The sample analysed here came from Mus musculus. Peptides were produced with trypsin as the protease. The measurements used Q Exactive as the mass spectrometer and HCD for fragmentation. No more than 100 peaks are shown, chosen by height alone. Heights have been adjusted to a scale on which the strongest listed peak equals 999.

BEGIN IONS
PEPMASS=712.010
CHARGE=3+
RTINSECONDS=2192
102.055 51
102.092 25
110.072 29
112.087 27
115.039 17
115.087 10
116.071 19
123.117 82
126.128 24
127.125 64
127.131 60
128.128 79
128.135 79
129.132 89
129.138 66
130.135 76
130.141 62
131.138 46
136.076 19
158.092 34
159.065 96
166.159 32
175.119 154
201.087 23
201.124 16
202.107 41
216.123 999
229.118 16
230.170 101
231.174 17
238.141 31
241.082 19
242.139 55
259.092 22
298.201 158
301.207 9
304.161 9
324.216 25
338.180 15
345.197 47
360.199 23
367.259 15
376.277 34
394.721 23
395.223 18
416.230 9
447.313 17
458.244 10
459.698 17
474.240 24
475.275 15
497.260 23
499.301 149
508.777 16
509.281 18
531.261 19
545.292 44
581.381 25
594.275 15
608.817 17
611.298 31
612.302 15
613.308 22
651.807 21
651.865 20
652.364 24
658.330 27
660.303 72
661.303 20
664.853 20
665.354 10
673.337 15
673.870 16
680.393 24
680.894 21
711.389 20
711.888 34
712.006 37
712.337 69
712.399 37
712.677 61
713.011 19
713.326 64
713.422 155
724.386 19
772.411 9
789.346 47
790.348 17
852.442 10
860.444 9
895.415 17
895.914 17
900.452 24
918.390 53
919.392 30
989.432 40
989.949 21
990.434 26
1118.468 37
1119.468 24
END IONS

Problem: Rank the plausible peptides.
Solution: [TMT6plex]-DEGEEEAEVELAESGRR 0.99

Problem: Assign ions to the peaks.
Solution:
175.119: y1
230.170: cleaved tag
129.132: reporter
128.135: reporter
128.128: reporter
130.135: reporter
660.303: b4
712.337: parent+++ isotope
129.138: reporter
127.125: reporter
130.141: reporter
712.677: parent+++ 2nd isotope
127.131: reporter
918.390: b6
102.055: imm. E
345.197: b1
789.346: b5
131.138: reporter
989.432: b7
712.006: parent+++
1118.468: b8
158.092: y1-NH3
238.141: y4++
919.392: b6 isotope
112.087: imm. R-NH3
658.330: y6-NH3
990.434: b7 isotope
126.128: reporter
900.452: y8-NH3
1119.468: b8 isotope
474.240: b2
394.721: y7++
661.303: b4 isotope
713.011: parent+++ 3rd isotope
531.261: b3
509.281: y9++ isotope
395.223: y7++ isotope
790.348: b5 isotope
895.415: y16++
608.817: y11++
231.174: cleaved tag isotope
895.914: y16++ isotope
508.777: y9++
673.337: y12++
338.180: y6++
475.275: y4
458.244: y4-NH3

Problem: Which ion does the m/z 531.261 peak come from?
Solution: m/z 531.261 is identified as b3, representing the first 3 residues (DEG), charge 1+.

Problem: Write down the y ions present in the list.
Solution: y1, y4, y6, y7, y9, y11, y12 and y16.

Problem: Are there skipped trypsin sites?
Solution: missed=1; after R16.

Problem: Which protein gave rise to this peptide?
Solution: Myosin-14 (Myh14, Q6URW6), residues 68 to 84.